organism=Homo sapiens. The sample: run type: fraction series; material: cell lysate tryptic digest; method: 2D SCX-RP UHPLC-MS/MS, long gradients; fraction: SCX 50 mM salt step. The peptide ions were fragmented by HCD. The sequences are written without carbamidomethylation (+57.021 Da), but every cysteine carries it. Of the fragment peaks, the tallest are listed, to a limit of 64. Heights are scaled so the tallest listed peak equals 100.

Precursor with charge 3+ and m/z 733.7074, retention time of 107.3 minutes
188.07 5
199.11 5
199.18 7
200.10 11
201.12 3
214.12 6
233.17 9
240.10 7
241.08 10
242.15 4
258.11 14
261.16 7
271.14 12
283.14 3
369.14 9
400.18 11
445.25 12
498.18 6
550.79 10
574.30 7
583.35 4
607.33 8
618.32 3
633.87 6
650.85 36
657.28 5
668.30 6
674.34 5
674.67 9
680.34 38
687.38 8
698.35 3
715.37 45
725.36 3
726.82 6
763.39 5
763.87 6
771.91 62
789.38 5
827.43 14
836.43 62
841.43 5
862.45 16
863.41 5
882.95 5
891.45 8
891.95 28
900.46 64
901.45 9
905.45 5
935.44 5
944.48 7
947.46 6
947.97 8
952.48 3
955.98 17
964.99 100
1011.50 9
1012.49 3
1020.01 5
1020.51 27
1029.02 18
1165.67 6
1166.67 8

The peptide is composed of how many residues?
Residues: 19.

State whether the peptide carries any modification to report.
No, nothing to report.

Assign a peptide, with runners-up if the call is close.
AAQEQELESLREQLEGVNR (firm, 99%)

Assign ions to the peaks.
y4: 445.25
y5: 574.30
y6: 687.38
y8: 944.48
y9(2+): 550.79
y10(2+): 607.33
y11(2+): 650.85
y12(2+): 715.37
y13(2+): 771.91
y14(2+): 836.43
y15(2+): 900.46
y16(2+): 964.99
y17(2+): 1029.02
b3: 271.14
b4: 400.18
b6: 657.28
b17(2+): 955.98
y13-NH3(2+): 763.39
y14-H2O(2+): 827.43
y15-H2O(2+): 891.45
y15-NH3(2+): 891.95
y17-H2O(2+): 1020.01
y17-NH3(2+): 1020.51
b17-NH3(2+): 947.46
int AQ: 200.10
int SL: 201.12
int VN: 214.12
int QE-H2O: 240.10
int QL: 242.15
int QE: 258.11
b17-NH3(2+) isotope: 947.97

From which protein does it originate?
Coiled-coil domain-containing protein 22 (CCDC22, O60826), residues 328 to 346.